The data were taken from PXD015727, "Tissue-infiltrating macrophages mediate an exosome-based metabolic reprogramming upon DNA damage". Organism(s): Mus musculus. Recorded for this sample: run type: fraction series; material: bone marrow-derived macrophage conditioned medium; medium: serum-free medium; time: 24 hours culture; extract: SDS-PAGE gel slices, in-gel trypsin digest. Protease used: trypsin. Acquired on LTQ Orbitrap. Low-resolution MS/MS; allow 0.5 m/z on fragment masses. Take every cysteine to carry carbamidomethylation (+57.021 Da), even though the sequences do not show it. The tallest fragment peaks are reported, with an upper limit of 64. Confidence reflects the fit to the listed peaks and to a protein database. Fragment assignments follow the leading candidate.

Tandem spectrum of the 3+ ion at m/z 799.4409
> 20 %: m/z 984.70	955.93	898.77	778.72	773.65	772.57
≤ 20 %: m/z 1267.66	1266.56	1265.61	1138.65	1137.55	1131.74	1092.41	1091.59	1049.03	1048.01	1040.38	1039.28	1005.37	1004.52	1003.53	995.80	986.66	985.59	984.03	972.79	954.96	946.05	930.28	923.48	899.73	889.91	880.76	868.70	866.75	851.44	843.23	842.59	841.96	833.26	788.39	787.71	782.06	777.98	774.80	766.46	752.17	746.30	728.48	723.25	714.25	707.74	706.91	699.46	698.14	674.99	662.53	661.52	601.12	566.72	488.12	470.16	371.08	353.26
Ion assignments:
661.52 y6
984.70 y9
1131.74 y10
841.96 y15++
898.77 y16++
954.96 y17++
1004.52 y18++
1091.59 y20++
752.17 y21+++
488.12 b5
851.44 b8
1137.55 b11
1265.61 b12
706.91 b13++
868.70 b16++
1039.28 y19-H2O++
470.16 b5-H2O
698.14 b13-H2O++
662.53 y6 13C
985.59 y9 13C
1138.65 b11 13C
1266.56 b12 13C
Hits:
1. [+42.0106]-TASSVLLHTGQKM[+15.9949]PLIGLGTWK - 0.99
PTMs: acetylation on the N-terminus and oxidation on M13; Calculated mass: 2395.2934 Da; Precursor error: +3.1 ppm; Matched intensity: 39%; Bonds covered: 11 of 21; Neutral mass: 2395.301 Da; Order not fixed by the main ion series: T9-Q11, P14-I16, G17-K22